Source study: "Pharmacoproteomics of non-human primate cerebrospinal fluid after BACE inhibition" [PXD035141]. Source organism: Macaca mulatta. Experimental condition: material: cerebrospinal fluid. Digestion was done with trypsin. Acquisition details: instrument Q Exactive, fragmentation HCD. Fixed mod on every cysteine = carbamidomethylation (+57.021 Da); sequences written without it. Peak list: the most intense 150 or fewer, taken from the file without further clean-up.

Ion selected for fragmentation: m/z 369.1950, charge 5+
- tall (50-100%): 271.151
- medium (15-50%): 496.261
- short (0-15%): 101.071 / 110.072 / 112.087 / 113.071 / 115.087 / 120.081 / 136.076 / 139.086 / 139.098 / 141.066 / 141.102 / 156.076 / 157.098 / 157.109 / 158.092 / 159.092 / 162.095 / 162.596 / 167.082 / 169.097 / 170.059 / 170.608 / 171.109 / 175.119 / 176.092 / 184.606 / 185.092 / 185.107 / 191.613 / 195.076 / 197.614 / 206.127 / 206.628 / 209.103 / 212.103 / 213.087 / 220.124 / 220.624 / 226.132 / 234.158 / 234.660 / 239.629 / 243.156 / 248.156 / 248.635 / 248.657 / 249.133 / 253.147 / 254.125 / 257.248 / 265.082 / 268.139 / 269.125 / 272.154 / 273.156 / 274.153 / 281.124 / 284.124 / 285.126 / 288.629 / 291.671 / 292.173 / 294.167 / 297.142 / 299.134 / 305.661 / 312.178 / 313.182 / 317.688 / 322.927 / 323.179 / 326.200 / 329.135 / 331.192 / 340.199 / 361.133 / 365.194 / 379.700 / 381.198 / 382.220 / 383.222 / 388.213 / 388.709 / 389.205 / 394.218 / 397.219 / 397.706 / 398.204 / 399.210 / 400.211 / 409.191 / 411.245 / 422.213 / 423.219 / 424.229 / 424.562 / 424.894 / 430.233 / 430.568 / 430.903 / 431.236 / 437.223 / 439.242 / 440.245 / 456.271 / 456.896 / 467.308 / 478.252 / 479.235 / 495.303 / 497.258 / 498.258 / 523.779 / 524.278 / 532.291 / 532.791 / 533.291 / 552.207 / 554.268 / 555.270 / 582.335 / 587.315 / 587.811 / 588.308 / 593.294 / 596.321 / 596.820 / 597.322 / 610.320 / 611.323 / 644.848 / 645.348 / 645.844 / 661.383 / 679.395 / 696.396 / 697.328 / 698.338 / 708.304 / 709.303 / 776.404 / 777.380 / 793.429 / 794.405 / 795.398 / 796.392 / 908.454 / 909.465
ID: RNPADPQRIPSNPSHR
Posterior probability: 99%
Molecular formula: C76H124N30O24
Calculated mass: 1840.9405 Da
Mass error: -1.0 ppm
Share of listed intensity explained: 68%
Cleavages seen: 10 of 15
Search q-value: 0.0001
Measured neutral mass: 1840.939 Da
Interpreted peaks: 101.071 [imm(Q)], 110.072 [imm(H)], 112.087 [imm(R-NH3)], 141.102 [internal PA-CO], 157.098 [internal PS-CO], 157.109 [y1-H2O], 158.092 [y1-NH3], 167.082 [internal PS-H2O], 169.097 [internal PA], 175.119 [y1], 176.092 [b3-NH3++], 184.606 [b3++], 185.092 [internal PS], 185.107 [b3++ iso1], 212.103 [internal NP], 213.087 [internal DP], 220.124 [b4++], 220.624 [b4++ iso1], 239.629 [y4-H2O++], 243.156 [a2], 248.635 [y4++], 254.125 [b2-NH3], 269.125 [b5-NH3++], 271.151 [b2], 272.154 [b2 iso1], 273.156 [b2 iso2], 281.124 [internal PSN-H2O], 284.124 [internal PAD], 285.126 [internal PAD iso1], 294.167 [y2-H2O], 297.142 [y5-NH3++], 299.134 [internal PSN], 312.178 [y2], 313.182 [y2 iso1], 381.198 [y3-H2O], 382.220 [internal PQR], 383.222 [internal PQR iso1], 399.210 [y3], 400.211 [y3 iso1], 411.245 [a4], 422.213 [b4-NH3], 423.219 [b4-NH3 iso1], 430.233 [y11+++], 430.568 [y11+++ iso1], 430.903 [y11+++ iso2], 431.236 [y11+++ iso3], 439.242 [b4], 440.245 [b4 iso1], 478.252 [y4-H2O], 479.235 [y4-NH3], 495.303 [internal PQRI], 496.261 [y4], 523.779 [y9-NH3++], 524.278 [y9-NH3++ iso1], 532.291 [y9++], 532.791 [y9++ iso1], 533.291 [y9++ iso2], 554.268 [b5], 555.270 [b5 iso1], 587.315 [y10-H2O++], 587.811 [y10-NH3++], 588.308 [y10-NH3++ iso1], 596.321 [y10++], 596.820 [y10++ iso1], 597.322 [y10++ iso2], 644.848 [y11++], 645.348 [y11++ iso1], 645.844 [y11++ iso2]